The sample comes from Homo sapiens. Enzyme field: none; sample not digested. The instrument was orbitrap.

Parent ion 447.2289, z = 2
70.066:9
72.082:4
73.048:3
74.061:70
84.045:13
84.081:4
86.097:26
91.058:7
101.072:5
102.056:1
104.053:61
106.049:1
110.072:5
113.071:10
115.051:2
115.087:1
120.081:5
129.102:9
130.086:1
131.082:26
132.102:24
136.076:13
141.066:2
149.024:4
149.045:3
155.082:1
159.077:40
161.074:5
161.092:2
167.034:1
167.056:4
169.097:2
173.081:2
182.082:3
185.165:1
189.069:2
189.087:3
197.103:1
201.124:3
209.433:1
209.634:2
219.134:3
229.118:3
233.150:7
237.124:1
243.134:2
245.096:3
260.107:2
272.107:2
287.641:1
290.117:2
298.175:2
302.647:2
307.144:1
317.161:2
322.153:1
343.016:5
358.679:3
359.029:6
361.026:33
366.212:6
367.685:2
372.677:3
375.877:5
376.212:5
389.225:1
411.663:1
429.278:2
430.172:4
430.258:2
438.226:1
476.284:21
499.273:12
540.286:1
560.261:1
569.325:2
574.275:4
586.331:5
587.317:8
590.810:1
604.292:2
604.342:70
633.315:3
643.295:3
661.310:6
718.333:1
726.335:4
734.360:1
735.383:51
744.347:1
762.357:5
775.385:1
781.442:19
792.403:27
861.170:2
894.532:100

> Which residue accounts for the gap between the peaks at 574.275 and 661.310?
The difference is 87.035, which corresponds to serine (S), residue mass 87.032.

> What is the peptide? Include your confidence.
TGMQRSTL
Reliability: 99%

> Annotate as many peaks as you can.
132.102: y(1) | 233.150: y(2) | 476.284: y(4) | 604.342: y(5) | 735.383: y(6) | 792.403: y(7) | 159.077: b(2) | 290.117: b(3) | 574.275: b(5) | 287.641: b(5)++ | 661.310: b(6) | 762.357: b(7) | 586.331: y(5)-H2O | 587.317: y(5)-NH3 | 775.385: y(7)-NH3 | 141.066: b(2)-H2O | 272.107: b(3)-H2O | 643.295: b(6)-H2O | 322.153: b(6)-H2O++ | 744.347: b(7)-H2O | 372.677: b(7)-H2O++ | 74.061: a(1) | 131.082: a(2) | 633.315: a(6) | 734.360: a(7) | 438.226: parent-H2O++ | 161.074: GM-CO internal | 161.092: ST-CO internal | 189.069: GM internal | 189.087: ST internal | 260.107: MQ internal | 84.045: Q-NH3 immonium | 86.097: L/I immonium | 101.072: Q immonium | 104.053: M immonium

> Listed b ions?
b2, b3, b5, b6 and b7.

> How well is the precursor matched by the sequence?
Using the theoretical m/z of 447.2291, one obtains an error of -0.5 ppm.

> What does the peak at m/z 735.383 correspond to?
m/z 735.383 = y(6); the last 6 residues (MQRSTL), charge 1+.

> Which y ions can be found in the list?
y1, y2, y4, y5, y6 and y7.